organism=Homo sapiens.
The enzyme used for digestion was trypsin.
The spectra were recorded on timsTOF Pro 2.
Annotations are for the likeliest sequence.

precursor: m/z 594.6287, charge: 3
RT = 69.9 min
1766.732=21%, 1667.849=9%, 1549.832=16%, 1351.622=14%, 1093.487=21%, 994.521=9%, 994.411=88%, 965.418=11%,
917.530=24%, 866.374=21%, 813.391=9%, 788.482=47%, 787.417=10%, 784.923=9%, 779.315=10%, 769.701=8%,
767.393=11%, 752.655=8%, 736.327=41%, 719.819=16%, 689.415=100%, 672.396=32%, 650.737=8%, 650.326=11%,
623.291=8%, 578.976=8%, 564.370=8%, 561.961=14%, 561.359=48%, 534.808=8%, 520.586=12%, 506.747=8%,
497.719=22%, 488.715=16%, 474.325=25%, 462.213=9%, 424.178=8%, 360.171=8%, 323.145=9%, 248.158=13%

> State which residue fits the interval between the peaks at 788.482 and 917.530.
gap=129.048; residue=glutamate (E); residue mass=129.043

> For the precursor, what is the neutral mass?
The expression (m/z − 1.00728) × 3 evaluates to 1780.864 Da.

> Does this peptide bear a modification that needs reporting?
Yes, the peptide has oxidation on M5.

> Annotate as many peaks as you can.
{"y6": 689.415, "b8": 994.411, "y5": 561.359, "y7": 788.482, "b6": 736.327, "y6-NH3": 672.396, "y4": 474.325, "y8": 917.530, "b8++": 497.719, "b9": 1093.487, "y2": 248.158, "b7-H2O++": 424.178}

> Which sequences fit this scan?
KPTFM[+15.9949]DEEVQSILTK, very likely

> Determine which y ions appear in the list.
y2, y4, y5, y6, y7 and y8.

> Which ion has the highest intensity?
m/z 689.415 is assigned as y6, that is, the last 6 residues (QSILTK), charge 1+.